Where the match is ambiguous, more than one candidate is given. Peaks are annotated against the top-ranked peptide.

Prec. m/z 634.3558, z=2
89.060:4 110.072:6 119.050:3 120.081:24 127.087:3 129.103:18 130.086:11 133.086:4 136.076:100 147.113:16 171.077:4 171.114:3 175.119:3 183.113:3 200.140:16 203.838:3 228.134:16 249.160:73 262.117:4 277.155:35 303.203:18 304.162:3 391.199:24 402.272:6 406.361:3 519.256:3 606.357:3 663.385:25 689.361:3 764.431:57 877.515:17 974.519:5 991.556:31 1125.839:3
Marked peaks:
147.113,y1 +K
303.203,y3 +GV
402.272,y4 +V
606.357,y6 +GF
663.385,y7 +G
764.431,y8 +T
877.515,y9 +I
991.556,y10 +N
277.155,b2 +YL
391.199,b3 +N
129.103,y1-H2O
130.086,y1-NH3
249.160,a2
200.140,int(LN-CO)
228.134,int(LN)
262.117,int(GGF)
120.081,F immonium
136.076,Y immonium
Shortlist:
* YLNITGGFVGVK: confident
Mods: none
Calculated mass: 1266.6972 Da
Matched intensity: 89%
Cleavages seen: 8 of 11
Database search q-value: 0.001
Measured neutral mass: 1266.697 Da

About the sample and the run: Experimental condition: organism: Anoplocephala perfoliata; material: excretory-secretory products (culture supernatant of adult worms); medium: supplemented DMEM; time: 5 h in vitro maintenance. Cleavage enzyme: trypsin. Data acquired on Q Exactive HF.